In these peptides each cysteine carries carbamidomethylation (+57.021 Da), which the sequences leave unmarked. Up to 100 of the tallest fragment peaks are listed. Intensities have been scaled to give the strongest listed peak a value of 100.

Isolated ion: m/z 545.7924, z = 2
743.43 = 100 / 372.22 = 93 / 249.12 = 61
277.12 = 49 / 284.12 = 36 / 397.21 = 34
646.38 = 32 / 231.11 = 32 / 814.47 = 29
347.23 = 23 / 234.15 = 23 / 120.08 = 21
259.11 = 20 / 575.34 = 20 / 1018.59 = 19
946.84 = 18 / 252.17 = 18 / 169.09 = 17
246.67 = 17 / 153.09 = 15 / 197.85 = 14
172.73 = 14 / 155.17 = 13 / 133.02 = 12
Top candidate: EFAPADILSK (confidence 99%)
Mods: none; Monoisotopic mass: 1089.5706 Da; Error: -0.3 ppm; Share of listed intensity explained: 74%; Backbone bonds with an ion: 6 of 9; Source protein: LCCL domain-containing protein (PBANKA_1300700, A0A509API0); Observed mass: 1089.570 Da; Order not shown by the fragments: E1-F2, D6-I7, S9-K10
Annotated peaks: 234.15 = y2 | 347.23 = y3 | 575.34 = y5 | 646.38 = y6 | 743.43 = y7 | 372.22 = y7++ | 814.47 = y8 | 277.12 = b2 | 259.11 = b2-H2O | 249.12 = a2 | 284.12 = internal-PAD | 397.21 = internal-PADI | 120.08 = Imm-F

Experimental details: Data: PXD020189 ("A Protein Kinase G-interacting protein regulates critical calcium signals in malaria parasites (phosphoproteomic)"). Sample organism: Plasmodium berghei ANKA. Sample details: strain: ANKA. The protease used was trypsin. Recorded on Orbitrap Fusion Lumos.